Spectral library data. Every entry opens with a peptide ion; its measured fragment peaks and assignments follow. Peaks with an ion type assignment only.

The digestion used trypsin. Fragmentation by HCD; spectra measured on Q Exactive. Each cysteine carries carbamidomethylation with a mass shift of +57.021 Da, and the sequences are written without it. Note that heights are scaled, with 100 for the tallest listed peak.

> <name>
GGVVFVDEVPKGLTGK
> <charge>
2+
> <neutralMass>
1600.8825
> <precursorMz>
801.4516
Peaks
102.055 = 8 imm E; 120.081 = 33 imm F; 129.102 = 34 y1-H2O; 130.086 = 8 y1-NH3; 147.113 = 9 y1; 159.077 = 4 TG internal; 186.123 = 24 a3; 187.143 = 54 LT-CO internal; 201.123 = 6 EV-CO internal; 204.134 = 9 y2;
214.118 = 95 b3; 215.138 = 26 LT internal; 219.148 = 27 VF-CO internal; 226.155 = 26 PK internal; 229.118 = 5 EV internal; 247.143 = 22 VF internal; 283.174 = 5 PKG internal; 285.191 = 24 a4; 305.181 = 19 y3; 313.187 = 28 b4;
432.260 = 18 a5; 460.253 = 15 b5; 475.286 = 20 y5; 491.209 = 6 FVDE internal; 497.304 = 9 PKGLT internal; 554.328 = 6 PKGLTG internal; 682.416 = 8 y7-H2O; 700.432 = 100 y7; 799.499 = 18 y8; 1043.569 = 33 y10;
1142.643 = 35 y11
Estimated confidence: very high

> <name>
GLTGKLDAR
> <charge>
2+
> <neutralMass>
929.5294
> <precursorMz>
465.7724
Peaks
112.087 = 2 imm R-NH3; 131.082 = 2 TG-CO internal; 141.066 = 2 TG-H2O internal; 143.118 = 73 a2; 158.092 = 7 y1-NH3; 159.075 = 2 TG internal; 171.112 = 19 b2; 175.119 = 27 y1; 186.123 = 14 GK internal; 229.129 = 2 y2-NH3;
246.156 = 100 y2; 254.149 = 2 b3-H2O; 269.160 = 2 TGK-H2O internal; 272.159 = 2 b3; 287.170 = 3 TGK internal; 311.171 = 2 b4-H2O; 361.182 = 9 y3; 474.267 = 25 y4; 602.361 = 8 y5; 659.382 = 29 y6;
685.385 = 2 b7; 743.398 = 2 y7-NH3; 760.428 = 27 y7
Estimated confidence: very high

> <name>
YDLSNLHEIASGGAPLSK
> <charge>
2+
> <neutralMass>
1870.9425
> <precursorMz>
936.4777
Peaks
110.071 = 36 imm H; 129.102 = 55 y1-H2O; 130.086 = 20 y1-NH3; 136.075 = 33 imm Y; 147.113 = 30 y1; 183.149 = 28 PL-CO internal; 201.123 = 16 LS internal; 202.083 = 7 SN internal; 211.144 = 27 PL internal; 216.133 = 24 y2-H2O;
226.119 = 5 GAP internal; 234.144 = 70 y2; 279.097 = 5 b2; 298.175 = 23 PLS internal; 347.228 = 7 y3; 426.271 = 6 y4-H2O; 444.281 = 100 y4; 515.313 = 6 y5; 629.359 = 11 y7; 716.388 = 16 y8;
787.431 = 23 y9; 788.423 = 6 y16-H2O++; 815.396 = 12 a7; 843.395 = 15 b7; 900.509 = 17 y10; 972.445 = 21 b8; 1029.551 = 20 y11; 1085.521 = 15 b9; 1156.558 = 7 b10; 1166.603 = 26 y12;
1428.661 = 12 b14; 1429.654 = 13 b14 iso1
Estimated confidence: very high

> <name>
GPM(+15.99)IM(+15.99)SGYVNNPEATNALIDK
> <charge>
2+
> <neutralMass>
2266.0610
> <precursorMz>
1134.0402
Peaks
127.086 = 16 a2; 129.102 = 27 y1-H2O; 130.086 = 22 y1-NH3; 136.075 = 19 imm Y; 147.113 = 37 y1; 155.081 = 20 b2; 227.102 = 9 PE internal; 238.119 = 33 b3-CH4SO; 244.127 = 7 y2-H2O; 245.094 = 16 PM(+15.99) internal;
262.139 = 63 y2; 284.105 = 5 b3-H2O; 287.135 = 8 ATN internal; 298.138 = 7 PEA internal; 302.116 = 86 b3; 351.201 = 6 b4-CH4SO; 358.175 = 18 ATNA internal; 375.224 = 49 y3; 387.205 = 31 a4; 399.186 = 6 PEAT internal;
400.219 = 6 TNAL internal; 415.201 = 30 b4; 488.307 = 34 y4; 498.236 = 27 b5-CH4SO; 505.217 = 7 PM(+15.99)IM(+15.99) internal; 534.241 = 10 a5; 559.343 = 19 y5; 562.234 = 23 b5; 584.264 = 9 PEATNA internal; 673.387 = 32 y6;
774.437 = 34 y7; 841.354 = 7 a8; 845.477 = 33 y8; 869.353 = 8 b8; 940.425 = 8 a9; 968.418 = 6 b9; 1071.565 = 100 y10; 1185.598 = 8 y11; 1186.606 = 10 y11 iso1
Estimated confidence: very high

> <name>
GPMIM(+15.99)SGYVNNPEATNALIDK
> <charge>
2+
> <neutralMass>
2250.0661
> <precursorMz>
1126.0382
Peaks
104.053 = 58 imm M; 127.086 = 65 a2; 129.102 = 66 y1-H2O; 130.086 = 15 y1-NH3; 136.076 = 25 imm Y; 147.112 = 51 y1; 155.081 = 69 b2; 227.103 = 10 PE internal; 229.100 = 16 PM internal; 235.075 = 11 M(+15.99)S internal;
258.126 = 13 a3; 262.139 = 71 y2; 268.113 = 11 b3-H2O; 286.121 = 82 b3; 287.134 = 10 ATN internal; 298.139 = 28 PEA internal; 299.172 = 10 NAL internal; 375.224 = 40 y3; 482.242 = 14 b5-CH4SO; 488.305 = 34 y4;
559.345 = 16 y5; 584.264 = 38 PEATNA internal; 633.274 = 8 b6; 673.381 = 16 y6; 774.424 = 34 y7; 845.468 = 34 y8; 1071.568 = 100 y10; 1163.476 = 10 b11-NH3; 1164.472 = 11 b11-NH3 iso1; 1185.613 = 15 y11;
1299.652 = 12 y12
Estimated confidence: very high